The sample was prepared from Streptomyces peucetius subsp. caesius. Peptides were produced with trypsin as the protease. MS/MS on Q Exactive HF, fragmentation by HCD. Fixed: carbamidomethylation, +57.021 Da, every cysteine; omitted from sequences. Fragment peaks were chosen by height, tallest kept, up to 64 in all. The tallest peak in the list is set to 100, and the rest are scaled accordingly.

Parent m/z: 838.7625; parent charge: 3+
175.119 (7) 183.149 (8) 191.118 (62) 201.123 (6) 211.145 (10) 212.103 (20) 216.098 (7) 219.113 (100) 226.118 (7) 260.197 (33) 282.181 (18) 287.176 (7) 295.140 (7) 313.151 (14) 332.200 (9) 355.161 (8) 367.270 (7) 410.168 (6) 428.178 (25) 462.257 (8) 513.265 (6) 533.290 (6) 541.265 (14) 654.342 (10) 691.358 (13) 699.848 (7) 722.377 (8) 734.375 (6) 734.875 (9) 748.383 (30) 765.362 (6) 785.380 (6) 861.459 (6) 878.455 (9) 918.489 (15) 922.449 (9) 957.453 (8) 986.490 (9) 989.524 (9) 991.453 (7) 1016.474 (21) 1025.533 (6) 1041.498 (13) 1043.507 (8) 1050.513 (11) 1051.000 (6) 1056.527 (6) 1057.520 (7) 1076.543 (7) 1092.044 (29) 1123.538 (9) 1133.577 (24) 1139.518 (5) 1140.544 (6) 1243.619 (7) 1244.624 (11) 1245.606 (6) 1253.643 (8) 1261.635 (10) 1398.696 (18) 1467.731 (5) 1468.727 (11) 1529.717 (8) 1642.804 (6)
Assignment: FALPNTDILMHQGSAGLGGTASDIK
Conf.: confident
Molecular formula: C109H176N30O36S; Mass error: +2.9 ppm; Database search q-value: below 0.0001; Protein: ATP-dependent Clp protease proteolytic subunit (clpP, A0ABY6IHH4); Protein's organism: Streptomyces peucetius
What each peak is:
m/z 219.113: b2
m/z 191.118: a2
m/z 260.197: y2
m/z 748.383: y8
m/z 1092.044: y22^2+
m/z 428.178: internal PNTD
m/z 1133.577: y13
m/z 212.103: internal PN
m/z 282.181: internal ALP
m/z 1398.696: y15
m/z 918.489: y10
m/z 313.151: internal PNT
m/z 691.358: y7
m/z 1244.624: y14-NH3
m/z 1261.635: y14
m/z 211.145: internal LP
m/z 654.342: internal PNTDIL
m/z 878.455: y18^2+
m/z 986.490: y20^2+
m/z 989.524: y11
m/z 332.200: b3
m/z 462.257: y4
m/z 1043.507: y21^2+
m/z 183.149: internal LP-CO
m/z 1529.717: y16
m/z 1253.643: b11
m/z 699.848: y15^2+
m/z 216.098: internal NT
m/z 295.140: internal PNT-H2O
m/z 1243.619: y14-H2O
m/z 1076.543: y12
m/z 533.290: y5
m/z 1642.804: y17
m/z 765.362: y16^2+
m/z 861.459: y9